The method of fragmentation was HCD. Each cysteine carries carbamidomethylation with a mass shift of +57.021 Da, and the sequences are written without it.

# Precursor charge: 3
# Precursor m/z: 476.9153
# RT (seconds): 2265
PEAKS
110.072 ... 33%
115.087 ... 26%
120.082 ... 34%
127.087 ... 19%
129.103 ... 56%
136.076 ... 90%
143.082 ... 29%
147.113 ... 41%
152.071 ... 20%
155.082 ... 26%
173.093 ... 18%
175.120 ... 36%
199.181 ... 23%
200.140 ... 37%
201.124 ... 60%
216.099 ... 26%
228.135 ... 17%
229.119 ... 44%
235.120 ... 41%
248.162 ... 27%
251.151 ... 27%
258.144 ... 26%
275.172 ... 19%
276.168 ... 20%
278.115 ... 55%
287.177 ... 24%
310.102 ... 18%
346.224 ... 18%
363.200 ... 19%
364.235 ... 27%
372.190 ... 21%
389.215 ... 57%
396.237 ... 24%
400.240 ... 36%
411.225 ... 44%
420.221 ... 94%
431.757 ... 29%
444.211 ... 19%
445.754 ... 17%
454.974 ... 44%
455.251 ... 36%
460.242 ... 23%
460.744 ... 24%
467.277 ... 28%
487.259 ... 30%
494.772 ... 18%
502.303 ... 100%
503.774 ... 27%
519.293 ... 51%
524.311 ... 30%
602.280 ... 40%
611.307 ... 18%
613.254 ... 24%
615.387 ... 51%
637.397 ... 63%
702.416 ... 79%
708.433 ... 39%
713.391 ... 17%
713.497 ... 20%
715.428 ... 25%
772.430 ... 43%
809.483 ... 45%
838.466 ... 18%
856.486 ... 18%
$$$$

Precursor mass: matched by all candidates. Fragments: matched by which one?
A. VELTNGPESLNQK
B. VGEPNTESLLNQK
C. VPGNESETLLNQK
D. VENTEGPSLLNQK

It's D: VENTEGPSLLNQK.

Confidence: 0.99
Assigned peaks: 147.11 = y1, 275.17 = y2, 389.22 = y3, 502.30 = y4, 615.39 = y5, 702.42 = y6, 400.24 = y7++, 856.49 = y8, 229.12 = b2, 444.21 = b4, 129.10 = y1-H2O, 258.14 = y2-NH3, 372.19 = y3-NH3, 613.25 = b6-NH3, 201.12 = a2